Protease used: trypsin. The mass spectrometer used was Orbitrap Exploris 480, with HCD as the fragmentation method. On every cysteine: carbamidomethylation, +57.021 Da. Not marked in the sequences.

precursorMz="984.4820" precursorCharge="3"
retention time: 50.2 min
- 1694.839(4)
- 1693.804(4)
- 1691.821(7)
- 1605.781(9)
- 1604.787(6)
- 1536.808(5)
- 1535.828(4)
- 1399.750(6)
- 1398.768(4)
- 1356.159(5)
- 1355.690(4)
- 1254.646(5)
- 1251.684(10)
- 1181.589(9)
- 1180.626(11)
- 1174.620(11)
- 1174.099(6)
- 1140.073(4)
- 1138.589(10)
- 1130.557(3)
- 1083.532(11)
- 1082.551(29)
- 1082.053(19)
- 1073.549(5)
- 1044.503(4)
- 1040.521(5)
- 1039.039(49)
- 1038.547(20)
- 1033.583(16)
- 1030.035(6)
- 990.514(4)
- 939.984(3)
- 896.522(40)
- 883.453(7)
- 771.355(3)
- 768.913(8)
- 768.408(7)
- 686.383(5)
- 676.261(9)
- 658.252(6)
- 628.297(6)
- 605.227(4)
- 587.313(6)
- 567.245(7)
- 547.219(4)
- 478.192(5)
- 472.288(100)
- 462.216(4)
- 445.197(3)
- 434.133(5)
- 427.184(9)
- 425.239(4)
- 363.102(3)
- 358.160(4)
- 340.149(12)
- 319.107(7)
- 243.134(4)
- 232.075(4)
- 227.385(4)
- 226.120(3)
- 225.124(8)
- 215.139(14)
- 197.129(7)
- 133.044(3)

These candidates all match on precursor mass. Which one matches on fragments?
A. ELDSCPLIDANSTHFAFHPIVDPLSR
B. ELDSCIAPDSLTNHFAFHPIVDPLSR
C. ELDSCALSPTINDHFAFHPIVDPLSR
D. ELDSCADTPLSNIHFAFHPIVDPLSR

C, ELDSCALSPTINDHFAFHPIVDPLSR.

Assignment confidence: confident
Fragment annotation: imm C(cam) (133.04); a(2) (215.14); b(2)-18 (225.12); internal-CA (232.08); b(2) (243.13); internal-SCA (319.11); b(3)-18 (340.15); b(3) (358.16); internal-PIVD (425.24); b(4)-18 (427.18); internal-DSCA (434.13); b(4) (445.20); y(4) (472.29); y(5) (587.31); b(5) (605.23); b(6)-18 (658.25); b(6) (676.26); y(6) (686.38); y(13)^2 (768.41); y(13)^2 isotope (768.91); y(8) (896.52); y(18)-17^2 (1030.04); y(9) (1033.58); y(18)^2 (1038.55); y(19)-17^2 (1073.55); y(19)^2 (1082.05); y(19)^2 isotope (1082.55); y(20)^2 (1138.59); y(21)^2 (1174.10); y(10) (1180.63); y(11) (1251.68); y(12) (1398.77); y(13) (1535.83)